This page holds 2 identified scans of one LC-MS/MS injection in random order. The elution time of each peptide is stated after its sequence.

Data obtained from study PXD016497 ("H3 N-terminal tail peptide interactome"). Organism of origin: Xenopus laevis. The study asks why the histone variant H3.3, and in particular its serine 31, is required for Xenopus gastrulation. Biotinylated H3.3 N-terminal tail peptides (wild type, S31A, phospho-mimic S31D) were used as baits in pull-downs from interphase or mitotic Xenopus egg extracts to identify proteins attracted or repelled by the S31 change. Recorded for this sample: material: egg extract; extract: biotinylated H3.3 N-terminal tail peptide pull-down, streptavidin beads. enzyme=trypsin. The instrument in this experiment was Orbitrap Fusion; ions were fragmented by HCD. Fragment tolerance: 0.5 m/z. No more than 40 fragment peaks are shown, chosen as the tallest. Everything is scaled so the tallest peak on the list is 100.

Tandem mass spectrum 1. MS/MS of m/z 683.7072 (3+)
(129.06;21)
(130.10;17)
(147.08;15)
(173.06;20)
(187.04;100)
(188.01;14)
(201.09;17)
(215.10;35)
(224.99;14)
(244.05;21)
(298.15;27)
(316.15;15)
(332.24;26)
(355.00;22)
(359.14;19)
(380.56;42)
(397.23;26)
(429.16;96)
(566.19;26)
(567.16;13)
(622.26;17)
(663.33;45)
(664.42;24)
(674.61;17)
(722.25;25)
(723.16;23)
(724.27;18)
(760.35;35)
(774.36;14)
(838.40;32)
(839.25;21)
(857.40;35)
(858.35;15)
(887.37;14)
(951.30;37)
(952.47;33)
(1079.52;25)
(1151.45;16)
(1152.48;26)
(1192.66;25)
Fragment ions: {"y3++": 187.04, "y8++": 429.16, "y6": 663.33, "y7++": 380.56, "y7": 760.35, "y8": 857.40, "y6++": 332.24, "y5": 566.19, "b9": 1079.52, "b6": 722.25, "b10": 1192.66, "y1-H2O": 129.06, "y2": 244.05, "y1": 147.08, "y8 13C": 858.35}
Rank 1: KTYITDPPYIPPPPPQPK
Chance of being right: 99%
Lower-ranked matches: none
Retention time: 51.2 min

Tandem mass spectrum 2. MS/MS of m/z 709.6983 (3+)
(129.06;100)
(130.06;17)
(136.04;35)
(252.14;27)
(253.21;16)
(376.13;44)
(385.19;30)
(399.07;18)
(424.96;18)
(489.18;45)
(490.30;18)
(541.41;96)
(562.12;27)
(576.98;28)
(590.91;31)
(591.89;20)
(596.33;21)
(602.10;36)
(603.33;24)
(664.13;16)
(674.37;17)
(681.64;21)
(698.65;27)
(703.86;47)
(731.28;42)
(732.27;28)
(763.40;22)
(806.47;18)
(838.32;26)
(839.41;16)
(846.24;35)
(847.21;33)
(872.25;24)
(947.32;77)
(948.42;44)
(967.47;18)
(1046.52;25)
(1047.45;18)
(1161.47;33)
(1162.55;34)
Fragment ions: {"b10++": 541.41, "y9": 947.32, "precursor-H2O+++": 703.86, "y5": 489.18, "y4": 376.13, "y7": 731.28, "y6": 602.10, "y8": 846.24, "b2++": 136.04, "b11-H2O": 1162.55, "y11": 1161.47, "b11++": 590.91, "b3": 385.19, "b2-H2O": 252.14, "b13++": 698.65, "b8": 838.32, "y10": 1046.52, "y17++": 872.25, "b14++": 763.40, "b5": 596.33, "y10 13C": 1047.45, "y5 13C": 490.30, "b8 13C": 839.41}
Rank 1: IRDPNQGGKDVTDEILSGGR
Chance of being right: 99%
Lower-ranked matches: none
Retention time: 34.1 min